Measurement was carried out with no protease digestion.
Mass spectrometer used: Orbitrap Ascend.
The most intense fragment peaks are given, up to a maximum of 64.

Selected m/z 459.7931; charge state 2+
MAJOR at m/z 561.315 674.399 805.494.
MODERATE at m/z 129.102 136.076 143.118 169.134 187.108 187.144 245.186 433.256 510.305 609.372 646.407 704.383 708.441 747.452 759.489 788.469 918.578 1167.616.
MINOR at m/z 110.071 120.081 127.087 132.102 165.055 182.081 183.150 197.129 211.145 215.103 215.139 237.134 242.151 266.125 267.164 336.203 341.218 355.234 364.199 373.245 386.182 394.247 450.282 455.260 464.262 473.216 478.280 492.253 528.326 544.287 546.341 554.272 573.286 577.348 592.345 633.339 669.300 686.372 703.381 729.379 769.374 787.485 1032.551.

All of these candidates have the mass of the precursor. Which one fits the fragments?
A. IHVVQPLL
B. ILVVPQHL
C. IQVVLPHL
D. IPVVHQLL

The answer is IPVVHQLL, option D.

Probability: 0.98
Assigned peaks: 110.071 = H immonium, 132.102 = y1, 169.134 = internal PV-CO, 183.150 = a2, 197.129 = internal PV, 211.145 = b2, 237.134 = internal VH, 242.151 = internal QL, 245.186 = y2, 266.125 = internal HQ, 336.203 = internal VVH, 355.234 = y3-H2O, 373.245 = y3, 394.247 = b7²⁺, 433.256 = internal PVVH, 464.262 = internal VVHQ, 478.280 = internal VHQL, 510.305 = y4, 528.326 = b5-H2O, 546.341 = b5, 561.315 = internal PVVHQ, 592.345 = y5-NH3, 609.372 = y5, 646.407 = a6, 674.399 = b6, 708.441 = y6, 759.489 = a7, 787.485 = b7, 788.469 = y7-NH3, 805.494 = y7, 918.578 = precursor